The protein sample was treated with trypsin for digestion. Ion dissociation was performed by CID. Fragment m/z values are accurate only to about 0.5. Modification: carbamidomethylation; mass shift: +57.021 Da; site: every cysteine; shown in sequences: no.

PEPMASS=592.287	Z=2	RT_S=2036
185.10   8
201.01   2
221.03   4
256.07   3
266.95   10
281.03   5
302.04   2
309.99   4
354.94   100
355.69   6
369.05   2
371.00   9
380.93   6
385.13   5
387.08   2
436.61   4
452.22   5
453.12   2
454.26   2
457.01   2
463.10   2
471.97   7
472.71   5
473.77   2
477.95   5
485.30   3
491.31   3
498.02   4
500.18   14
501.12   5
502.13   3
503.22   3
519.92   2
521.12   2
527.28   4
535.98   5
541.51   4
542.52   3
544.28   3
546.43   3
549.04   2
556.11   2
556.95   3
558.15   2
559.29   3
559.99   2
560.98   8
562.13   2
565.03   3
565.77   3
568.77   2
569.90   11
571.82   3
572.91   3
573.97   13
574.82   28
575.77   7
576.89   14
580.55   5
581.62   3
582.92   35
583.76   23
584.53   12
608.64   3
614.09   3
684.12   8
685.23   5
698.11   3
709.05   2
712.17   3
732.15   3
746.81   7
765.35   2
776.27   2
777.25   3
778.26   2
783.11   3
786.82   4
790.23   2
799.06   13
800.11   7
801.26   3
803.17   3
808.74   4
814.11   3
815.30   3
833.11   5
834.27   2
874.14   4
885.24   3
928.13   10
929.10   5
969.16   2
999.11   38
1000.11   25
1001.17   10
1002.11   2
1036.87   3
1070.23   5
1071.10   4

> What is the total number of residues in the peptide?
Length: 11 residues.

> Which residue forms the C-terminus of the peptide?
Lysine [K].

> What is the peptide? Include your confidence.
IAAEDTMAAYK
Match confidence: 99%

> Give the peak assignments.
309.99 y2+ | 380.93 y3+ | 684.12 y6+ | 799.06 y7+ | 928.13 y8+ | 999.11 y9+ | 1070.23 y10+ | 185.10 b2+ | 732.15 b7+ | 803.17 b8+ | 874.14 b9+ | 500.18 y9++ or b5+ | 800.11 y7+ iso1 | 929.10 y8+ iso1 | 1000.11 y9+ iso1 | 1071.10 y10+ iso1

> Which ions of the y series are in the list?
y2, y3, y6, y7, y8, y9 and y10.

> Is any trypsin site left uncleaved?
No, none.